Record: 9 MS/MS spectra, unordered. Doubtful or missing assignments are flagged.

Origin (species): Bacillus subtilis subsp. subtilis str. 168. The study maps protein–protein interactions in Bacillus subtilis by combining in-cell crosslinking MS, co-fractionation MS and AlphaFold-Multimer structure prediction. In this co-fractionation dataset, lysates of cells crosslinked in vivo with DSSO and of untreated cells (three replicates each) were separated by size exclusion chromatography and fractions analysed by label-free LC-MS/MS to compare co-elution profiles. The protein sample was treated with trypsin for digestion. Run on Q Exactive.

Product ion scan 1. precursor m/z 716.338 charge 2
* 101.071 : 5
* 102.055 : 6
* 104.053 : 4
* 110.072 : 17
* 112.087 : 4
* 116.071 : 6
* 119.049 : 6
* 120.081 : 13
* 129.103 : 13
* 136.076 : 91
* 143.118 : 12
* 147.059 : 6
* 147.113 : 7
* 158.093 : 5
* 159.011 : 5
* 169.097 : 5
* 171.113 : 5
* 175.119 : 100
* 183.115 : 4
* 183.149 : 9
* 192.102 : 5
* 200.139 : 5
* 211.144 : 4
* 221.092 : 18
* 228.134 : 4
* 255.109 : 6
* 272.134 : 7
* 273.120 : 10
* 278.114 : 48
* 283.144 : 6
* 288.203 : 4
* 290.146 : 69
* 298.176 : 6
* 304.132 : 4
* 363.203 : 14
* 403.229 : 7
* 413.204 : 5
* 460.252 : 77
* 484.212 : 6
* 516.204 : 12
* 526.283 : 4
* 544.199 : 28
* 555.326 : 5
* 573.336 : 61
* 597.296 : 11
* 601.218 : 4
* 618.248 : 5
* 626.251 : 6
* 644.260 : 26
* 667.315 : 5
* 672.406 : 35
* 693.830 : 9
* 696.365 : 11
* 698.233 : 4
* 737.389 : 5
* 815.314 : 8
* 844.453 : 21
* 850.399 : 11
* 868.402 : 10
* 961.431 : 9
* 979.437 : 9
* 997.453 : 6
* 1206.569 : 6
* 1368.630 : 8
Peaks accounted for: 175.12 y1 +R, 290.15 y2 +D, 403.23 y3 +I, 460.25 y4 +G, 573.34 y5 +L, 672.41 y6 +V, 868.40 y8 +GD[Cation:Al], 997.45 y9 +E, 158.09 y1-NH3, 272.13 y2-H2O, 273.12 y2-NH3, 555.33 y5-H2O, 850.40 y8-H2O, 979.44 y9-H2O, 304.13 b3-H2O, 143.12 internal GL-CO, 171.11 internal GL, 102.06 Imm-E, 112.09 Imm-R-NH3, 136.08 Imm-Y
Proposed sequence: YTGLEGDVLGIDR plus an aluminium ion in place of three protons (+23.958 Da), site not determined
Certainty: 90%
Could also be: none in contention

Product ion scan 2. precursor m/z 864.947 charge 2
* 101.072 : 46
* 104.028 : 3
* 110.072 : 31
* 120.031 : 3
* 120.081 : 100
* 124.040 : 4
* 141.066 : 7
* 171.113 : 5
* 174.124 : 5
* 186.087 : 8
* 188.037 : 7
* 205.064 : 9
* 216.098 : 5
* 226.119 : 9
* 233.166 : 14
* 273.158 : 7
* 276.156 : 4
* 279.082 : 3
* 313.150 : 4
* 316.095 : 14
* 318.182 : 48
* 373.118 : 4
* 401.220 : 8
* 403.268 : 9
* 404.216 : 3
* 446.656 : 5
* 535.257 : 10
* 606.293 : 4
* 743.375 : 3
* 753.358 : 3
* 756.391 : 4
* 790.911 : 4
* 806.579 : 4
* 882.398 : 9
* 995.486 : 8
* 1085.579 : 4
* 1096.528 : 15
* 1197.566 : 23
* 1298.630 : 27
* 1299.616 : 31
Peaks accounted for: nothing assigned
Proposed sequence: no peptide assigned

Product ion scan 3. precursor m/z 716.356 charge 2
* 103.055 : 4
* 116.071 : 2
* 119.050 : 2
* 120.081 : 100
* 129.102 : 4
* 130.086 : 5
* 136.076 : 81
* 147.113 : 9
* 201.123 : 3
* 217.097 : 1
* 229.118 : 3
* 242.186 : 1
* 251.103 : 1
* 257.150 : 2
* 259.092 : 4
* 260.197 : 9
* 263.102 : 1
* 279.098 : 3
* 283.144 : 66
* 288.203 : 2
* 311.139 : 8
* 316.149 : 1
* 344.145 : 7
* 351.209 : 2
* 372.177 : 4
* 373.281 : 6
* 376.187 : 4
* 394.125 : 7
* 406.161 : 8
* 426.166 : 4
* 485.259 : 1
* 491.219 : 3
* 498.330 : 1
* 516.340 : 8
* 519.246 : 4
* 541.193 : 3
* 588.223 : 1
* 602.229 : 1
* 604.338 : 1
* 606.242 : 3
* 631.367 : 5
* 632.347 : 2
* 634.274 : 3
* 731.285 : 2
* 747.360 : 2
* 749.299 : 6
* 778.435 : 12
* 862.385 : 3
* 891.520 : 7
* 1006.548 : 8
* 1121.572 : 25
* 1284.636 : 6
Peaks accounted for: 147.11 y1 +K, 260.20 y2 +L, 373.28 y3 +L, 516.34 y4 +E[Methyl], 631.37 y5 +D, 778.44 y6 +F, 891.52 y7 +L, 1006.55 y8 +D, 1121.57 y9 +D, 1284.64 y10 +Y, 311.14 b2 +FY, 426.17 b3 +D, 541.19 b4 +D, 129.10 y1-H2O, 130.09 y1-NH3, 242.19 y2-H2O, 498.33 y4-H2O, 283.14 a2, 201.12 internal DL-CO, 229.12 internal DL, 251.10 internal YD-CO, 257.15 internal E[Methyl]L, 259.09 internal DE[Methyl], 263.10 internal FD, 279.10 internal YD, 344.15 internal DDL, 372.18 internal DE[Methyl]L, 376.19 internal DLF, 394.13 internal YDD, 406.16 internal FDE[Methyl], 485.26 internal DE[Methyl]LL, 519.25 internal LFDE[Methyl], 120.08 Imm-F, 136.08 Imm-Y
Proposed sequence: FYDDLFDE[Methyl]LLK
Certainty: 90%
Could also be: none in contention

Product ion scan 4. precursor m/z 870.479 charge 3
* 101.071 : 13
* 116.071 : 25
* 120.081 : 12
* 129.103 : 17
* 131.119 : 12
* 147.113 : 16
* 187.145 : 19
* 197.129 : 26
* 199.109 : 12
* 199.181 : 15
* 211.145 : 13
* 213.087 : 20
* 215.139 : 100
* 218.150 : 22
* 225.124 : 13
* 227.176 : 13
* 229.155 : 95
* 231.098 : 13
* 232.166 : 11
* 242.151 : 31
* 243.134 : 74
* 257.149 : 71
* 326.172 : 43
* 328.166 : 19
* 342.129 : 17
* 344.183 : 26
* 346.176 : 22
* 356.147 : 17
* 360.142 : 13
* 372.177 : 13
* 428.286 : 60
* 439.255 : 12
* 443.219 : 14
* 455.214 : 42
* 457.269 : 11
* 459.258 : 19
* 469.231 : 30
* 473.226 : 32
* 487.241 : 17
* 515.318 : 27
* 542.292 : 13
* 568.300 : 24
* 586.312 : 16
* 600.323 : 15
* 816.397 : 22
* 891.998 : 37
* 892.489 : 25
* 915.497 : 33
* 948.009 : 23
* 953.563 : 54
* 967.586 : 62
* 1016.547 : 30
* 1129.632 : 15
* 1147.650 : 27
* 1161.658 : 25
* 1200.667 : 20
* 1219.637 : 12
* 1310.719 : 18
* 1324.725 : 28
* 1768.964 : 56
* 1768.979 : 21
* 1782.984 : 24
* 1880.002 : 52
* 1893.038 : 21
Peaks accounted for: 147.11 y1 +K, 218.15 y2 +A, 428.29 y4 +PL, 515.32 y5 +S, 967.59 y9, 1161.66 y11 +GH, 1324.73 y12 +Y, 1782.98 y16, 892.00 y16 2+, 243.13 b2 +IE, 372.18 b3 +E, 473.23 b4 +T, 586.31 b5 +L, 129.10 y1-H2O, 1893.04 y17-H2O, 225.12 b2-H2O, 455.21 b4-H2O, 568.30 b5-H2O, 215.14 a2, 344.18 a3, 328.17 internal PTF-H2O, 342.13 internal EET-H2O, 346.18 internal PTF, 360.14 internal EET, 457.27 internal ETLI, 459.26 internal PTFI, 101.07 Imm-Q, 120.08 Imm-F
Proposed sequence: IEETLIQPTFIYGHPVE[Methyl]ISPLAK
Certainty: 70%
Could also be: another sequence or form 30%

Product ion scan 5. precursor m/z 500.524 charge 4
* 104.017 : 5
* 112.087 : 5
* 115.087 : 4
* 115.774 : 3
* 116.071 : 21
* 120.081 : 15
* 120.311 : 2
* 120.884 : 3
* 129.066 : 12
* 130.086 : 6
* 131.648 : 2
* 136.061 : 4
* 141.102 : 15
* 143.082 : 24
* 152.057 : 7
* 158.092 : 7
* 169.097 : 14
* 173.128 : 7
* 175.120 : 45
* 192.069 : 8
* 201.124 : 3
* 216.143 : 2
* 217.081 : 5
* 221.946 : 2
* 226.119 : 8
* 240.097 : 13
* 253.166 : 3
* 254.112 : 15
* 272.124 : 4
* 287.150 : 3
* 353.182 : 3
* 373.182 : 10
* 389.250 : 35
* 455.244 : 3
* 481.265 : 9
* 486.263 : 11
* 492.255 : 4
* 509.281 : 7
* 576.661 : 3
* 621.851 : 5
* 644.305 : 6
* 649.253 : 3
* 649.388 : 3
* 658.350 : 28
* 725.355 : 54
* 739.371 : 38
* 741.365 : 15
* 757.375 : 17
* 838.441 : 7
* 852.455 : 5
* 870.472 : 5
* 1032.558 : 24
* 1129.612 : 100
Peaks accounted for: 175.12 y1 +R, 389.25 y3 +TL, 658.35 y6 +PGD, 481.27 y8 2+ +FR, 1032.56 y9 +A, 1129.61 y10 +P, 621.85 y11 2+ +L, 576.66 y15 3+, 272.12 b2 +E[Methyl]Q, 757.38 b6, 870.47 b7 +L, 158.09 y1-NH3, 486.26 y4-H2O, 254.11 b2-H2O, 739.37 b6-H2O, 852.46 b7-H2O, 116.07 a1, 141.10 internal PA-CO, 169.10 internal PA, 217.08 internal TD, 373.18 internal RTD, 112.09 Imm-R-NH3, 120.08 Imm-F
Proposed sequence: E[Methyl]QLRTDLPAFRPGDTLR
Certainty: 50%
Could also be: EQLRTD[Methyl]LPAFRPGDTLR 25%; EQLR[Methyl]TDLPAFRPGDTLR 15%; another sequence or form 10%

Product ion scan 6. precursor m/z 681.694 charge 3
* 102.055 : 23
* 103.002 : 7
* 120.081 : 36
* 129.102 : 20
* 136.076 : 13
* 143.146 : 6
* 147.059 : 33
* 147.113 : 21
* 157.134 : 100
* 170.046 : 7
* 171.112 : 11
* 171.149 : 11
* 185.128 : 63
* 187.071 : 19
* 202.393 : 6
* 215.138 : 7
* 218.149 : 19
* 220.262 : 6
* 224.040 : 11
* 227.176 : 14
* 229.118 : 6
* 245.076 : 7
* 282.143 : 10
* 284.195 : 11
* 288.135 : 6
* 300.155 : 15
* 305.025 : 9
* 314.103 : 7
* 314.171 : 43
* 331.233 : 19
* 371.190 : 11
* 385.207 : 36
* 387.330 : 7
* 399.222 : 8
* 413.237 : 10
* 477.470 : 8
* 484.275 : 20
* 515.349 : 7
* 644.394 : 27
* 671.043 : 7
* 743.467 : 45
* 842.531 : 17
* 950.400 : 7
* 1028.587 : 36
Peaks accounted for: nothing assigned
Proposed sequence: no reliable match

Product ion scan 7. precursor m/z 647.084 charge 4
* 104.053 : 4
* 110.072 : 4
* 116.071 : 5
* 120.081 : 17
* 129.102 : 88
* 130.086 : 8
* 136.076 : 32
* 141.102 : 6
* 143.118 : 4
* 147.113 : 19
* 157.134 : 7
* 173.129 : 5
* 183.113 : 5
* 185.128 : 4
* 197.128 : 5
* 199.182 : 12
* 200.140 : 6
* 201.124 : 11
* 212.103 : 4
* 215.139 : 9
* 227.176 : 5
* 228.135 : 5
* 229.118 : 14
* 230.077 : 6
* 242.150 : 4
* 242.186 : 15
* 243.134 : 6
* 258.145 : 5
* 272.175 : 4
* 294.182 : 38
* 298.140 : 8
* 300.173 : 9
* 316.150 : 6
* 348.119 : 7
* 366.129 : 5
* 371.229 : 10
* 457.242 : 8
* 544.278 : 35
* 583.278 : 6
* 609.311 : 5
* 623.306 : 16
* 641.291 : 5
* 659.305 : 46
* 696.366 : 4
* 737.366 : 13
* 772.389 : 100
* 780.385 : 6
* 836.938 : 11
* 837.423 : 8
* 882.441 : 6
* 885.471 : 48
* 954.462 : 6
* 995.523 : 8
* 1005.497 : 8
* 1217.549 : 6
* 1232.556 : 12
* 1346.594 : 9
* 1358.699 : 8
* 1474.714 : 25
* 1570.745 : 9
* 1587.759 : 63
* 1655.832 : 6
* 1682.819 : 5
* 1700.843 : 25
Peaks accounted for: 147.11 y1 +K, 294.18 y2 +F, 457.24 y3 +Y, 544.28 y4 +S, 659.31 y5 +D, 772.39 y6 +L, 885.47 y7 +L, 242.19 b2 +IK, 371.23 b3 +E, 1005.50 b8, 623.31 b10 2+ +PE[Methyl], 1358.70 b11 +L, 737.37 b12 2+ +D, 1587.76 b13 +N, 1700.84 b14 +L, 129.10 y1-H2O, 130.09 y1-NH3, 641.29 y5-H2O, 1570.75 b13-NH3, 1682.82 b14-H2O, 199.18 internal LL-CO, 200.14 internal NL-CO, 201.12 internal LD-CO, 227.18 internal LL, 228.14 internal NL, 229.12 internal LD, 230.08 internal DN, 258.15 internal KE, 298.14 internal LDS-H2O, 316.15 internal LDS, 348.12 internal DSY-H2O, 366.13 internal DSY, 120.08 Imm-F, 136.08 Imm-Y
Proposed sequence: IKEAYDREPE[Methyl]LDNLLLDSYFK
Certainty: 70%
Could also be: IKEAYDRE[Methyl]PELDNLLLDSYFK 10%; IKEAYDR[Methyl]EPELDNLLLDSYFK 5%; another sequence or form 15%

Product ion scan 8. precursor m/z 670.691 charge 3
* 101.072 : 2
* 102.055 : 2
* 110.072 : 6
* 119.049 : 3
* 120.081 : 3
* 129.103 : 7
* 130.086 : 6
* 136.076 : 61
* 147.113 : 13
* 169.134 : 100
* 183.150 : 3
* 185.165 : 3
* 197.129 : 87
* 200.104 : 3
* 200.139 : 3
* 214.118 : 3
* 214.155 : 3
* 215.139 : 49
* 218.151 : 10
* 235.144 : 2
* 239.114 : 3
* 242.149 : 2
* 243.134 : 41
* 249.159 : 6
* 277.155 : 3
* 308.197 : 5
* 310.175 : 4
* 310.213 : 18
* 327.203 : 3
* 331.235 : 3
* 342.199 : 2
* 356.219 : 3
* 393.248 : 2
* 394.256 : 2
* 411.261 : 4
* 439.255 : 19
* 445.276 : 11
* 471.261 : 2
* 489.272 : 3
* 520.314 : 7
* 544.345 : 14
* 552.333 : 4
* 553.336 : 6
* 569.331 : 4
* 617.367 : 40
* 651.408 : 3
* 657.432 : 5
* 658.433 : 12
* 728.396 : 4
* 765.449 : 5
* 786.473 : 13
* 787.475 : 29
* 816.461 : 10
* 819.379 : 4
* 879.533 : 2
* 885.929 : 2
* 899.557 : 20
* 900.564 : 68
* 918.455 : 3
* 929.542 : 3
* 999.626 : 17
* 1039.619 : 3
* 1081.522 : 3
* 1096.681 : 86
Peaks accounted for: 147.11 y1 +K, 310.18 y2 +Y, 520.31 y4 +PL, 617.37 y5 +P, 816.46 y7 +AQ, 929.54 y8 +I, 242.15 b2 +QI, 819.38 b7, 918.46 b8 +V, 1081.52 b9 +Y, 129.10 y1-H2O, 130.09 y1-NH3, 728.40 y6-NH3, 101.07 a1, 214.16 a2, 102.06 Imm-E, 136.08 Imm-Y
Proposed sequence: QIIEN[Deamidated]GYVYIAQPPLYK
Certainty: 55%
Could also be: Q[Deamidated]IIENGYVYIAQPPLYK 40%

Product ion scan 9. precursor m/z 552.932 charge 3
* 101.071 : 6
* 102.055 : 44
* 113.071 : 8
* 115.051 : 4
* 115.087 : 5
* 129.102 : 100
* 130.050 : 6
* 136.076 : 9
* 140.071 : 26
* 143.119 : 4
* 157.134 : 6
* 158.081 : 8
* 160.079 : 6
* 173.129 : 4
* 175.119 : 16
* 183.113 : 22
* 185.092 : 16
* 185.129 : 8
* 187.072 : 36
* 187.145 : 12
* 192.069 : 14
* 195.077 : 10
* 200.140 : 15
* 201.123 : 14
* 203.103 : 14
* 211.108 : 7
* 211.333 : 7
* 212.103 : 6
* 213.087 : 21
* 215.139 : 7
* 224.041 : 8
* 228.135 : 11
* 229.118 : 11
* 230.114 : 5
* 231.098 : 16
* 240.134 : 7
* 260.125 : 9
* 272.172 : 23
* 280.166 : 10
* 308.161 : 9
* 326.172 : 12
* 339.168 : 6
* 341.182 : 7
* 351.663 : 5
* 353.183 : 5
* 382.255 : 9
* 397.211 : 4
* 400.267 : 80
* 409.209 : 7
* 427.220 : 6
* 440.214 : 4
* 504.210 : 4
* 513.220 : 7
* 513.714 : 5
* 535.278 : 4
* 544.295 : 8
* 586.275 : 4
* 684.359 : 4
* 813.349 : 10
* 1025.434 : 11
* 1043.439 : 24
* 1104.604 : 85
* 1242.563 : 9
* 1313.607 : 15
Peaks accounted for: 400.27 y3 +PRK, 351.66 y5 2+ +YD[Cation:Al], 1043.44 y8 +PDE, 586.28 y9 2+ +K, 1242.56 y10 +A, 1313.61 y11 +A, 231.10 b2 +ET, 129.10 y1-H2O, 382.26 y3-H2O, 813.35 y6-H2O, 1025.43 y8-H2O, 513.22 y8-H2O 2+, 513.71 y8-NH3 2+, 213.09 b2-H2O, 326.17 b3-H2O, 397.21 b4-H2O, 102.06 a1, 203.10 a2, 341.18 internal KPD, 136.08 Imm-Y
Proposed sequence: ETLAAKPDEYDPRK plus an aluminium ion in place of three protons (+23.958 Da), site not determined
Certainty: 90%
Could also be: none in contention